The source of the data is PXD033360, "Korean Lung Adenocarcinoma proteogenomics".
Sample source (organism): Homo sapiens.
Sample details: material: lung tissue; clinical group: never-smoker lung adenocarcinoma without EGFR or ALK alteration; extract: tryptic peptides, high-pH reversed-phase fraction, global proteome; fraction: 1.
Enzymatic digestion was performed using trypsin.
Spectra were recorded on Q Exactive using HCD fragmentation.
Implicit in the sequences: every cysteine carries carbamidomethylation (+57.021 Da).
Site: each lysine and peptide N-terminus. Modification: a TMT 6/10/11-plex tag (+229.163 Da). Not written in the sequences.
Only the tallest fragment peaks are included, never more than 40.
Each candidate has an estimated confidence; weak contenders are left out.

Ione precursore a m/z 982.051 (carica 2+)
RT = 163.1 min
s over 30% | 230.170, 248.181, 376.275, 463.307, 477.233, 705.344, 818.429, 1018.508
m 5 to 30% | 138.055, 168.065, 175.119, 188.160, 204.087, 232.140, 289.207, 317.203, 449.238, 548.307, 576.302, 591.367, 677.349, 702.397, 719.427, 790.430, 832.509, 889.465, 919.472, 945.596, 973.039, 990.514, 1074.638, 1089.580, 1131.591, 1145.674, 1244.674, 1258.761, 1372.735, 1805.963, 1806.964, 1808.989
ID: SCVEIAELLQQSK
Confidence in the match: almost certain
PTMs: only the fixed ones; Formula: C79[13C]8H149N19[15N]2O27S; Share of listed intensity explained: 83%; Residues whose order the peaks leave open: none
Explained peaks:
230.170,tag ion
289.207,a1
317.203,b1
376.275,y1
449.238,a2
463.307,y2
477.233,b2
548.307,a3
576.302,b3
591.367,y3
677.349,a4
702.397,y4-NH3
705.344,b4
719.427,y4
790.430,a5
818.429,b5
832.509,y5
889.465,b6
945.596,y6
973.039,parent-H2O++
990.514,a7
1018.508,b7
1074.638,y7
1131.591,b8
1145.674,y8
1244.674,b9
1258.761,y9
1372.735,b10